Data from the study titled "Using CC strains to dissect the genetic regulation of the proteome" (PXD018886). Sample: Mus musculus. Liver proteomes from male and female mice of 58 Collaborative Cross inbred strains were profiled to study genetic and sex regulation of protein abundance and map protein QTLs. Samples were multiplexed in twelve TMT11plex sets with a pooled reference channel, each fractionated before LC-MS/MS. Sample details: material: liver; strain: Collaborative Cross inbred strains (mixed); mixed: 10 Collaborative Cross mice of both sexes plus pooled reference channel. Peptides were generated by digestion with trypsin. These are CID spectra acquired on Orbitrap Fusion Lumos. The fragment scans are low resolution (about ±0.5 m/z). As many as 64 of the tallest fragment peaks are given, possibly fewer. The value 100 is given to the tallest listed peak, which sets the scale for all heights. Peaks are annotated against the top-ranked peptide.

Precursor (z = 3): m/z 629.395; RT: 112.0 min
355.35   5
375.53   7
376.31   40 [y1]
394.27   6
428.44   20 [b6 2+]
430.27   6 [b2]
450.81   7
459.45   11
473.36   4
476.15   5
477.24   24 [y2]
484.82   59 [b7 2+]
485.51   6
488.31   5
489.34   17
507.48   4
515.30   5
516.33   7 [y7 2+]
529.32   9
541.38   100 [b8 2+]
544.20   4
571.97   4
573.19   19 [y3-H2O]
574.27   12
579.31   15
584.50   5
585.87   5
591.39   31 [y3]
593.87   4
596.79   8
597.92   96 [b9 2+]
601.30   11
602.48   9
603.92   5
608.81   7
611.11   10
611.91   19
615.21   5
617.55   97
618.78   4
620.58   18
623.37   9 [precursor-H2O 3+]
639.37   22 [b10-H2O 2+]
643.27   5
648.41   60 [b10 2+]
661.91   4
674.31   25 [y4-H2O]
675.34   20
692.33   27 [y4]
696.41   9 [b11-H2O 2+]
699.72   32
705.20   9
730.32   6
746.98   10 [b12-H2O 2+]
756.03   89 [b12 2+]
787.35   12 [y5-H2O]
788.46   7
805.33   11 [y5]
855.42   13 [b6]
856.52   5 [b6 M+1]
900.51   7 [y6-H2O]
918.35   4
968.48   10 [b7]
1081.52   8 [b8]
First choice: [+229.1629]-SLPSLQILLTNTK[+229.1629]
Est. probability: 0.99
Monoisotopic mass: 1885.1654 Da
Explained intensity: 63%
Backbone bonds with an ion: 8 of 12
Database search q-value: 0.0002
Protein: Mevalonate kinase (Mvk, Q9R008)
Residues: 226-238
Species: Mus musculus
Order taken from the database: S1-L2, P3-Q6